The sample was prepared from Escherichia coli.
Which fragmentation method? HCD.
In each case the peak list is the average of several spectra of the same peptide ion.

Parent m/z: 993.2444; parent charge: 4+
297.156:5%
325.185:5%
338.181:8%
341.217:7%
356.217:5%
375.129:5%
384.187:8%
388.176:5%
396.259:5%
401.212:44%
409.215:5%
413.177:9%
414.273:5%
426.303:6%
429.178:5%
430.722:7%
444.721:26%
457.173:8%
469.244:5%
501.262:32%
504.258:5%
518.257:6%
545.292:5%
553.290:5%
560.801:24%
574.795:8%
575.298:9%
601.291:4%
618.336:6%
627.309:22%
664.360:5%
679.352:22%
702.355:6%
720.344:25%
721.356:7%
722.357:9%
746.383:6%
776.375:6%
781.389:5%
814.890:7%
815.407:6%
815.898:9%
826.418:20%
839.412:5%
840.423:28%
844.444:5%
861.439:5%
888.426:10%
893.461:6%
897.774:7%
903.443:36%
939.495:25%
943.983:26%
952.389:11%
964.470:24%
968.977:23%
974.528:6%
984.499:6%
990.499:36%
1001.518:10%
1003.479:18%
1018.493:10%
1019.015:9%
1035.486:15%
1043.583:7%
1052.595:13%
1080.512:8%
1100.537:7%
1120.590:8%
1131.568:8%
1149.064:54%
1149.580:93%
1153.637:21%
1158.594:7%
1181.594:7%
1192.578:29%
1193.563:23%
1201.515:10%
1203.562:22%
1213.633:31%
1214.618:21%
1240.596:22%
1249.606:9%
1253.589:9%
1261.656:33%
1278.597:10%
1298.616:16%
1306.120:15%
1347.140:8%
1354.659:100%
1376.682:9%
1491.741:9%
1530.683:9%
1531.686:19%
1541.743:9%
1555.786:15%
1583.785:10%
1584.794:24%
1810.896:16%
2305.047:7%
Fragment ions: 618.34 -> y5, 746.38 -> y6 +Q, 1043.58 -> y9 +LLA, 1158.59 -> y10 +D, 968.98 -> y16++, 1018.49 -> y17++ +V, 679.35 -> y17+++, 1249.61 -> y21++, 990.50 -> y26+++, 1541.74 -> y27++ +L, 720.34 -> b6, 409.22 -> b7++ +P, 888.43 -> b8 +A, 444.72 -> b8++, 1001.52 -> b9 +L, 501.26 -> b9++, 574.80 -> b10++ +F, 1261.66 -> b11 +I, 601.29 -> y5-NH3, 1240.60 -> y21-H2O++, 702.36 -> b6-H2O, 297.16 -> int. PQA, 325.19 -> int. IPGG, 575.30 -> b10++ iso1, 721.36 -> b6 iso1
Candidates, best first: {"IPAWDHPALFIPGGN[+0.9840]SPYVSEQYRDDLLAQFPQAR": 0.55, "IPAWDHPALFIPGGNSPYVSEQ[+0.9840]YRDDLLAQFPQAR": 0.35}
The fragments leave the site open.
From protein: Esterase YbfF (ybfF, P75736) | Protein positions: 191-225